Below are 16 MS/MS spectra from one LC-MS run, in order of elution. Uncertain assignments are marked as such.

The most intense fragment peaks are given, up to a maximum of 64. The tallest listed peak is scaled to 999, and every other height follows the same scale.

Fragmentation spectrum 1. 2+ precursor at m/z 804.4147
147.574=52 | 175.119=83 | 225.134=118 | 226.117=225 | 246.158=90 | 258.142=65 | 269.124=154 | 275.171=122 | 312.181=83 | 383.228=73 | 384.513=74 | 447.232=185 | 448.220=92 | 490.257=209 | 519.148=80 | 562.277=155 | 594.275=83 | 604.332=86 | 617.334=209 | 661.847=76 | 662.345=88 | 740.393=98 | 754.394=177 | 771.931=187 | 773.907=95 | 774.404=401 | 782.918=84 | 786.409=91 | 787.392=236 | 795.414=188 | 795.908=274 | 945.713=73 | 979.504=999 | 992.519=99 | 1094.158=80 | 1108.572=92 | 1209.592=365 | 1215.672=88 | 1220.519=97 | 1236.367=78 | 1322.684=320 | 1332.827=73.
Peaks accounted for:
  175.119 y1
  226.117 internal-PQ
  258.142 internal-LGS
  269.124 b2-NH3
  447.232 y4
  490.257 y9²⁺
  617.334 y6
  661.847 y12²⁺
  662.345 y12²⁺ M+1
  754.394 y7
  795.414 prec-H2O²⁺
  795.908 prec-NH3²⁺
  979.504 y9
  1209.592 y11
  1322.684 y12
Peptide: Q[Deamidated]RLTEPQHGLGSQR
Est. probability: 0.90
Formula: C66H110N24O23; Theoretical neutral mass: 1606.8176 Da; Backbone bonds with an ion: 7 of 13

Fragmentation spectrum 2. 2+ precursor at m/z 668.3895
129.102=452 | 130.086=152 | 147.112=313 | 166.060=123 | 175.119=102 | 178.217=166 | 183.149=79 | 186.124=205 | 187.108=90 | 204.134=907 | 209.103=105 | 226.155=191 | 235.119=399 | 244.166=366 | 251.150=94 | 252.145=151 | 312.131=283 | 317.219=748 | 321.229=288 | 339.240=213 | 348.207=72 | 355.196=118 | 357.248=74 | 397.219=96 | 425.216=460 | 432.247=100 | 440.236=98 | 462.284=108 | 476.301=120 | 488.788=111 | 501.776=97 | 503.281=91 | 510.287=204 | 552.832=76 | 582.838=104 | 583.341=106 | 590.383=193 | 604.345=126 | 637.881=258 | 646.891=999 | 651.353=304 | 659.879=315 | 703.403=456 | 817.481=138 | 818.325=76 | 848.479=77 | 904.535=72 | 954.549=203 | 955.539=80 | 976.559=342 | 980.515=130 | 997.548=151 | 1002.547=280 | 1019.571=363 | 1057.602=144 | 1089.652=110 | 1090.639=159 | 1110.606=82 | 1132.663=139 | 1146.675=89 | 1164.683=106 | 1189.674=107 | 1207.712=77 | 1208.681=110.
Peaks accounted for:
  129.102 y1-H2O
  130.086 y1-NH3
  147.112 y1
  186.124 y2-H2O
  187.108 y2-NH3
  204.134 y2
  226.155 b2
  251.150 internal-IH
  317.219 y3
  321.229 b3-H2O
  339.240 b3
  348.207 internal-PIH
  432.247 y4
  476.301 b4
  501.776 b9-NH3²⁺
  503.281 y5
  510.287 b9²⁺
  604.345 y11²⁺
  659.879 prec-NH3²⁺
  703.403 y7
  904.535 b8
  980.515 y9-NH3
  997.548 y9
  1002.547 b9-NH3
  1019.571 b9
  1132.663 b10
  1189.674 b11
Peptide: KPIHR[Deamidated]SLADIGK
Est. probability: 0.90
Formula: C59H102N18O17; Theoretical neutral mass: 1334.7670 Da; Backbone bonds with an ion: 10 of 11; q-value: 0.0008

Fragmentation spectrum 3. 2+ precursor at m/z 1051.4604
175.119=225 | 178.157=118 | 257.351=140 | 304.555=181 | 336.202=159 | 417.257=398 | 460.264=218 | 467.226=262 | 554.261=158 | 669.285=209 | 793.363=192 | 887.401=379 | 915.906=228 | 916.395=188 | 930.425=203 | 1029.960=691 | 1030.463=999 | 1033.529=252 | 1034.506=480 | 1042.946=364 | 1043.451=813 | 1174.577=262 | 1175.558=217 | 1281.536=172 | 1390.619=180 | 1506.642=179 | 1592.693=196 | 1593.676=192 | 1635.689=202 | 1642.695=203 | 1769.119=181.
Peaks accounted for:
  175.119 y1
  460.264 y3
  467.226 b4
  554.261 b5
  669.285 b6
  793.363 y6
  930.425 y7
  1042.946 prec-NH3²⁺
  1043.451 prec-NH3²⁺ M+1
  1635.689 y14
  1642.695 b15
Peptide: DLTHSDSESSLHMSDR[Deamidated]QR
Est. probability: 0.85
Formula: C82H132N28O35S; Theoretical neutral mass: 2100.9131 Da; Backbone bonds with an ion: 7 of 17

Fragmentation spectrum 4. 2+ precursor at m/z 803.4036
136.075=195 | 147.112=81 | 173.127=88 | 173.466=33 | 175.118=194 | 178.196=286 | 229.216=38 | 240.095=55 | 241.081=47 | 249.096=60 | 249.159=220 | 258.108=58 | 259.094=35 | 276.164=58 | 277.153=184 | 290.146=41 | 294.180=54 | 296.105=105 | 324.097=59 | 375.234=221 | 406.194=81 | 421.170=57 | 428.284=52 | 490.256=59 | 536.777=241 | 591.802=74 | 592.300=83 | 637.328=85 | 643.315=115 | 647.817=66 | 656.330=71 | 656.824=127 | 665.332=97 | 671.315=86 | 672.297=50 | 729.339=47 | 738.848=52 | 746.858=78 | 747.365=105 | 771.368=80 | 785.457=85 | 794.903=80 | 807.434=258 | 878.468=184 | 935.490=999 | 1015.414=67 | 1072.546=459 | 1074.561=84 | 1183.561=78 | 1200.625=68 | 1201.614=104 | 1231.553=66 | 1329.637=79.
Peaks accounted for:
  136.075 imm. Y
  175.118 y1
  249.159 a2
  258.108 internal-Q[Deamidated]Q
  276.164 y2
  277.153 b2
  375.234 y3
  406.194 b3
  421.170 internal-YQ[Deamidated]Q
  490.256 y4
  536.777 y10²⁺
  591.802 y11-H2O²⁺
  592.300 y11-NH3²⁺
  637.328 y5
  643.315 a5
  656.330 y12-H2O²⁺
  656.824 b12-H2O²⁺
  665.332 y12²⁺
  671.315 b5
  746.858 y13²⁺
  747.365 y13²⁺ M+1
  807.434 y7
  878.468 y8
  935.490 y9
  1072.546 y10
  1231.553 b11
  1329.637 y12
Peptide: LYQ[Deamidated]QHGAGLFDVTR
Est. probability: 0.98
Formula: C72H108N20O22; Theoretical neutral mass: 1604.7947 Da; Backbone bonds with an ion: 12 of 13; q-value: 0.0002

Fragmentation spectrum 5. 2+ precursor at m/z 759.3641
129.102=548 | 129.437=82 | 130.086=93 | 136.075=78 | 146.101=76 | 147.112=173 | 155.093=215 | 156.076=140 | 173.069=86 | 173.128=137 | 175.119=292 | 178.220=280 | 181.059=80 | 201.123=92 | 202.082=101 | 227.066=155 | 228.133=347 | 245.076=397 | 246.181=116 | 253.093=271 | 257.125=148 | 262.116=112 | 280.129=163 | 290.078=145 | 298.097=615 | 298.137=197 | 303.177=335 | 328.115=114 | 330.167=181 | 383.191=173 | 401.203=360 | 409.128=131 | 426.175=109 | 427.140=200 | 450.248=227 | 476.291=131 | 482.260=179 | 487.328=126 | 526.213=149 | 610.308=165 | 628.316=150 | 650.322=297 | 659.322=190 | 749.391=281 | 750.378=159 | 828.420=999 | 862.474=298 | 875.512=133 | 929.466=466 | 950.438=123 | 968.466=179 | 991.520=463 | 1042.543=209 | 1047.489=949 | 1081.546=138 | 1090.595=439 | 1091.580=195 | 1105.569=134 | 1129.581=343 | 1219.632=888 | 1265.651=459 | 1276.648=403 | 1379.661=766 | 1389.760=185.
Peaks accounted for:
  175.119 y1
  298.097 b2
  409.128 b3-H2O
  427.140 b3
  450.248 y4
  526.213 b4
  610.308 y11²⁺
  650.322 y6
  749.391 y7
  862.474 y8
  991.520 y9
  1090.595 y10
  1219.632 y11
  1379.661 y12
Peptide: HC[Carbamidomethyl]EVELVAEGAFR at M+1
Est. probability: 0.99
Formula: C65H101N19O21S; Theoretical neutral mass: 1515.7140 Da; Backbone bonds with an ion: 9 of 12; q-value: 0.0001

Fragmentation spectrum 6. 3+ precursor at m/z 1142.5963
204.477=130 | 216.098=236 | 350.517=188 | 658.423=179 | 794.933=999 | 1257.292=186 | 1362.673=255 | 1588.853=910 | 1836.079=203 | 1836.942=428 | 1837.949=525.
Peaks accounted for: no assignments
Peptide: no reliable match

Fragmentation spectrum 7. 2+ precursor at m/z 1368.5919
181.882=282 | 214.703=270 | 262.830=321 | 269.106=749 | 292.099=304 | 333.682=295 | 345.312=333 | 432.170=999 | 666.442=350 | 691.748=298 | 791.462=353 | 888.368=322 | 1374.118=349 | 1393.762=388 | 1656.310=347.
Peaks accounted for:
  269.106 b2
  432.170 b3
  888.368 b7
Peptide: MHYPMVEYC[Carbamidomethyl]TPTTSGEDVRDFAK at M+2
Est. probability: 0.60

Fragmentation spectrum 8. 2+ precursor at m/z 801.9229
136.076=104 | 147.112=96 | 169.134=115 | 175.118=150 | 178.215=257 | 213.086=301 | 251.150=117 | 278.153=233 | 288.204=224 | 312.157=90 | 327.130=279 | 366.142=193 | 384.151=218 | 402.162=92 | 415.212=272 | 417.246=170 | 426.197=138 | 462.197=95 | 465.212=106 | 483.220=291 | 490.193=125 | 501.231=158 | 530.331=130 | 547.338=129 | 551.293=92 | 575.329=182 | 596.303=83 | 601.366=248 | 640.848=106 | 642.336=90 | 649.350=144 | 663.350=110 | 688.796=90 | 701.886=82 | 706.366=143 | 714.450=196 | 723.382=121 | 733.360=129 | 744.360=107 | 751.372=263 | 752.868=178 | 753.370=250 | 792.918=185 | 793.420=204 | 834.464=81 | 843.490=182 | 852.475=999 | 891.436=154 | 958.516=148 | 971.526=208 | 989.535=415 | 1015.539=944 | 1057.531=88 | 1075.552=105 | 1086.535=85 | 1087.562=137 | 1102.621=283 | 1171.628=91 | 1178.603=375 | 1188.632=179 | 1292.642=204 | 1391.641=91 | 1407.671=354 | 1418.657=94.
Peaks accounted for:
  147.112 y1
  278.153 y2
  384.151 b5-H2O
  402.162 b5
  415.212 y3
  483.220 b6-H2O
  501.231 b6
  575.329 internal-PLNLH
  596.303 b7-H2O
  642.336 y5
  663.350 b13²⁺
  701.886 y13²⁺
  706.366 internal-PLNLHM
  723.382 a8
  733.360 b8-H2O
  751.372 b8
  792.918 prec-H2O²⁺
  793.420 prec-H2O²⁺ M+1
  852.475 y7
  989.535 y8
  1057.531 b11-H2O
  1075.552 b11
  1102.621 y9
  1188.632 b12
Peptide: EAGGSVIHPLNLHMK
Est. probability: 0.99
Formula: C70H115N21O20S; Theoretical neutral mass: 1601.8348 Da; Backbone bonds with an ion: 10 of 14; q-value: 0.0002; Termini: one end was not made by the enzyme

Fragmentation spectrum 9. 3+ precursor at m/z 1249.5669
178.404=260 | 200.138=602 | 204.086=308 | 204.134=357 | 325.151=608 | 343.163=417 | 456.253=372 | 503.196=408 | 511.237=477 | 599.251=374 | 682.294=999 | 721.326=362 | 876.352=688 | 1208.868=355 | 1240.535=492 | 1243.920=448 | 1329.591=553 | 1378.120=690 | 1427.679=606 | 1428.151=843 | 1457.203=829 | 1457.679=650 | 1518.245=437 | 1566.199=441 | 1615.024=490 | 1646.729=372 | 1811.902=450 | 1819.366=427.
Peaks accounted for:
  200.138 a2
  204.134 y2
  325.151 b3-H2O
  343.163 b3
  456.253 b4
  511.237 y4
  599.251 b5-NH3
  682.294 y6
  876.352 b7-NH3
  1378.120 y26²⁺
  1427.679 y27²⁺
  1428.151 b26²⁺
  1566.199 y29²⁺
Peptide: QVDLC[Carbamidomethyl]NYVSVNGATAHPHIENDGTVYN[Ammonia-loss]IGNC[Carbamidomethyl]FGK
Est. probability: 0.15
Could also be: QVDLC[Carbamidomethyl]NYVSVNGATAHPHIEN[Ammonia-loss]DGTVYNIGNC[Carbamidomethyl]FGK, 0.10; QVDLC[Carbamidomethyl]NYVSVN[Ammonia-loss]GATAHPHIENDGTVYNIGNC[Carbamidomethyl]FGK, 0.10
Localization is not certain.

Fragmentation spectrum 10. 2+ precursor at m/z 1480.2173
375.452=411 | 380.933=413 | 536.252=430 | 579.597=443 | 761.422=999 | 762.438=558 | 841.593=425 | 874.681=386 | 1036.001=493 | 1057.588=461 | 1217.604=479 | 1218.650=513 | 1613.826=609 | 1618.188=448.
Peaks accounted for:
  761.422 y7
  1057.588 y10
  1217.604 y11
  1613.826 y15
Peptide: IEQNLVLNC[Carbamidomethyl]TC[Carbamidomethyl]PIADC[Carbamidomethyl]PAQPTGAFIR at M+1
Est. probability: 0.60

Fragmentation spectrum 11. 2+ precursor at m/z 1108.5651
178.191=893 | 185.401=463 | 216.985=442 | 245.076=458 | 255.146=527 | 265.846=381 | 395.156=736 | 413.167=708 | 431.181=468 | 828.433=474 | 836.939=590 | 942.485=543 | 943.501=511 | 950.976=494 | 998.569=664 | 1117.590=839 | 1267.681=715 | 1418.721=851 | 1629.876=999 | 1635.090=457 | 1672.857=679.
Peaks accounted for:
  245.076 b2
  413.167 b4-H2O
  431.181 b4
  1117.590 y11
  1418.721 y14
Peptide: EDVSIPRSTLGDLDTVAGLEK at M+1
Est. probability: 0.60

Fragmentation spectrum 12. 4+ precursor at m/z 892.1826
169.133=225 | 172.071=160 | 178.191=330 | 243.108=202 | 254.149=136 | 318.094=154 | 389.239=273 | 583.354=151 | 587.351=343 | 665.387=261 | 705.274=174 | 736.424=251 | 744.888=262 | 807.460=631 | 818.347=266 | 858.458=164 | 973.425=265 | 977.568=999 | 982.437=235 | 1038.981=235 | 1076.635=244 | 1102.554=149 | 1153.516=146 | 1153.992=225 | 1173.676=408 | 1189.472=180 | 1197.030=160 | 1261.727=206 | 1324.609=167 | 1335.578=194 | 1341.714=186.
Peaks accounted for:
  254.149 internal-PVG
  318.094 internal-N[Deamidated]DS
  389.239 y3
  587.351 y11²⁺
  665.387 y5
  705.274 b6
  736.424 y6
  807.460 y7
  818.347 b7
  973.425 b18-NH3²⁺
  977.568 y9
  1076.635 y10
  1153.516 b21²⁺
  1173.676 y11
  1189.472 b10-H2O
  1197.030 b22²⁺
  1335.578 b11
Peptide: ESGYMHIQC[Carbamidomethyl]TKPDTVGSALN[Deamidated]DSPVGLAAYILEK
Est. probability: 0.40
Could also be: ESGYMHIQ[Deamidated]C[Carbamidomethyl]TKPDTVGSALNDSPVGLAAYILEK, 0.30
Localization is not certain.

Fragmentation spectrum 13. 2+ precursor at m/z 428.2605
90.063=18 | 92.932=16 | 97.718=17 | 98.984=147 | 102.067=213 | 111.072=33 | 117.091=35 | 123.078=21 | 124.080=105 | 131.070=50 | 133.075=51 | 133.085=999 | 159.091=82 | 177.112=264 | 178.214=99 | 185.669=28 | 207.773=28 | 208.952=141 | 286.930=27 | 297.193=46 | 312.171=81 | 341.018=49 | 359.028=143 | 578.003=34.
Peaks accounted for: no assignments
Peptide: not identified

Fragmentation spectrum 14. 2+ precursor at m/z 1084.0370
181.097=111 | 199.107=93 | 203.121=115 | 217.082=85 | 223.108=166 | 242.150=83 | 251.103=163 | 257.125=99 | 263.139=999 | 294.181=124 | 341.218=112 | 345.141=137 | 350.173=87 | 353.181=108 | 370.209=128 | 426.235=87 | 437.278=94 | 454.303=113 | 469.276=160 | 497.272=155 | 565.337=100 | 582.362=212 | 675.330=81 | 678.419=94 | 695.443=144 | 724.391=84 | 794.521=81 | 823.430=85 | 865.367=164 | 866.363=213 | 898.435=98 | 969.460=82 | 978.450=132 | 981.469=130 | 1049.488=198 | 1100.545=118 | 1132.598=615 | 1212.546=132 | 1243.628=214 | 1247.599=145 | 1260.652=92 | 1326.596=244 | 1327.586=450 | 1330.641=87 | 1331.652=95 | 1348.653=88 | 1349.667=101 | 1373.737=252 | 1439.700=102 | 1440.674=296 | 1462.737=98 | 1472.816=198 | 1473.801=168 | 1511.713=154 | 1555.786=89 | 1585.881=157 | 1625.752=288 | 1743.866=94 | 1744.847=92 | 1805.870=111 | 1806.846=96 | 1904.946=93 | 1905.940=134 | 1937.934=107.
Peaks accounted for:
  223.108 a2
  251.103 b2
  263.139 y2
  345.141 internal-TDQ
  350.173 b3
  1100.545 b11
  1247.599 b12
  1330.641 b13-H2O
  1331.652 b13-H2O M+1
  1348.653 b13
  1349.667 b13 M+1
  1805.870 b17
  1904.946 b18
  1905.940 b18 M+1
Peptide: SYVPLAHSSSAFTITDQVPF
Est. probability: 0.90
Formula: C100H147N23O31; Theoretical neutral mass: 2166.0633 Da; Backbone bonds with an ion: 7 of 19; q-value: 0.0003; Termini: one end was not made by the enzyme

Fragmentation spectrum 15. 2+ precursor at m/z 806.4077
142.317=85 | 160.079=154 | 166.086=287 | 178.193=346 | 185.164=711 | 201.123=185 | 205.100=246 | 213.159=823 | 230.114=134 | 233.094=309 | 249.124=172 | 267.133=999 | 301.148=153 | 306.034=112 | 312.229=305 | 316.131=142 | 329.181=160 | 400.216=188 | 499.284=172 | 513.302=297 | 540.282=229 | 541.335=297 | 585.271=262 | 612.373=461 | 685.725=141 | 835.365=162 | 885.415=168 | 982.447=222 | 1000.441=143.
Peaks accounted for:
  166.086 y1
  185.164 a2
  201.123 internal-VT
  205.100 internal-MT-CO
  213.159 b2
  230.114 internal-TGA
  233.094 internal-MT
  249.124 y2-H2O
  267.133 y2
  301.148 internal-TGAA
  312.229 b3
  316.131 internal-PMS
  329.181 internal-VTGA
  541.335 b6
  612.373 b7
  982.447 y9-H2O
  1000.441 y9
Peptide: VIVTGAAPMSTSVMTF
Est. probability: 0.90
Formula: C71H118N16O22S2; Theoretical neutral mass: 1610.8048 Da; Backbone bonds with an ion: 6 of 15; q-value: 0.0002; Termini: one end was not made by the enzyme

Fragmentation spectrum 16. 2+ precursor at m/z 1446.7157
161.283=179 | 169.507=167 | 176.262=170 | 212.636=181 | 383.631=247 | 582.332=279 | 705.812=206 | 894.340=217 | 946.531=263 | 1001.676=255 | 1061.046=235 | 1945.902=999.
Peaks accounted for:
  582.332 y6
  946.531 b9
  1945.902 y18
Peptide: LSPSLYSVVPASQC[Carbamidomethyl]C[Carbamidomethyl]TPAMLFPAPAAR at M+1
Est. probability: 0.60

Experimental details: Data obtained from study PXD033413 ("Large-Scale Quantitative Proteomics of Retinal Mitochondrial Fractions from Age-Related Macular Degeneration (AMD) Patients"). The sample is from Homo sapiens. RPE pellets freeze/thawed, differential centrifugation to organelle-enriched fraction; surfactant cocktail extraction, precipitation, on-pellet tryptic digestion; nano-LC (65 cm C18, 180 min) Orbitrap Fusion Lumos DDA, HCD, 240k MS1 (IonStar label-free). Sample details: material: retinal pigment epithelium, organelle-enriched fraction; clinical group: no AMD (Minnesota Grading System stage 1). Protease for the digest: trypsin. Which instrument? Orbitrap Fusion Lumos.